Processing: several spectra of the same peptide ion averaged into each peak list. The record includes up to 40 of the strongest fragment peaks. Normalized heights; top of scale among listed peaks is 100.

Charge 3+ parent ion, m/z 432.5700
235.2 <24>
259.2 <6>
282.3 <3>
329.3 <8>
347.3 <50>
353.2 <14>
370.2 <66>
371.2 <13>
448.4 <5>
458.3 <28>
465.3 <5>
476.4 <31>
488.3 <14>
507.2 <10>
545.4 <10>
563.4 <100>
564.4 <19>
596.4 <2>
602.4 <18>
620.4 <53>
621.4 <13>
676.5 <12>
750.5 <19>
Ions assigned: y5 = 563.4; b6 = 620.4; y3 = 347.3; y4 = 476.4; y4-H2O = 458.3; y5 isotope = 564.4; b6-H2O = 602.4; b5-H2O = 488.3; b6 isotope = 621.4; y6 = 676.5; y5-H2O = 545.4; y3-H2O = 329.3; y5^2 = 282.3
Leading candidate: LHPGTNLSELSK
Conf.: high, 90%
Intensity explained: 69%
Stretches of unproven order: L1-N6, L10-K12

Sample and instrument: The sample was taken from Zea mays. Fragmentation | HCD. Fragment m/z values are accurate only to about 0.5.